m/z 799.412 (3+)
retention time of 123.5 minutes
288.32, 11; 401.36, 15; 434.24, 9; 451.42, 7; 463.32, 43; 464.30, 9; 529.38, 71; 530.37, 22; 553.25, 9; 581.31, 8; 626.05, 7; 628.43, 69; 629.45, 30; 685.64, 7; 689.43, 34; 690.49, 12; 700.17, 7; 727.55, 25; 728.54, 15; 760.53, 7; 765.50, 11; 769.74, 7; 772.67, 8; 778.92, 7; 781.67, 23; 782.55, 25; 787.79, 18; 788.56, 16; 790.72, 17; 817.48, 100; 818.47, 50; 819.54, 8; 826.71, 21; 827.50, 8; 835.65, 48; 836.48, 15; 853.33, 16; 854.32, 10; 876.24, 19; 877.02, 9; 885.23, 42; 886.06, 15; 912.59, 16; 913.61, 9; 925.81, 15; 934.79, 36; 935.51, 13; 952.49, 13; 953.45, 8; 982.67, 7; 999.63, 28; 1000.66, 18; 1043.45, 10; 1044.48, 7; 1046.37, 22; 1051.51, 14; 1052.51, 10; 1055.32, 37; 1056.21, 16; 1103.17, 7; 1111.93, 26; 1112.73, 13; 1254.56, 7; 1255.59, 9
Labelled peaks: 817.48 = b5+, 529.38 = y4+, 628.43 = y5+, 818.47 = b5+ iso1, 835.65 = b13++, 463.32 = b2+, 885.23 = b14++, 1055.32 = b17++, 934.79 = b15++, 689.43 = b4+, 629.45 = y5+ iso1, 999.63 = y9+, 1111.93 = b18++, 727.55 = y6+, 530.37 = y4+ iso1, 1000.66 = y9+ iso1, 790.72 = y14++, 912.59 = y8+, 401.36 = y3+, 728.54 = y6+ iso1, 690.49 = b4+ iso1, 288.32 = y2+, 464.30 = b2+ iso1, 913.61 = y8+ iso1, 982.67 = y9-NH3+, 626.05 = b9++
Best candidate: [+304.2071]-GTPEQPQC[+47.9847]GFSNAVVQILR (fairly confident, 85%)
PTMs: a TMTpro tag on the N-terminus and trioxidation on C8
Formula: C96[13C]7H167N27[15N]2O34S
Calculated mass: 2395.2126 Da
Backbone bonds with an ion: 12 of 18
Species: Rattus norvegicus
Measured neutral mass: 2395.214 Da
Order not fixed by the main ion series: G1-T2, P3-E4, P6-G9, N12-A13

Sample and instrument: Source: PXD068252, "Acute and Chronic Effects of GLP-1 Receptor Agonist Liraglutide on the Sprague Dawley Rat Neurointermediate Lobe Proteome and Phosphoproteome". The biological source of the sample is Rattus norvegicus. Enzymatic digestion was performed using trypsin. Instrument: Orbitrap Fusion Lumos; fragmentation: CID. Expect fragment mass errors of up to 0.5 m/z.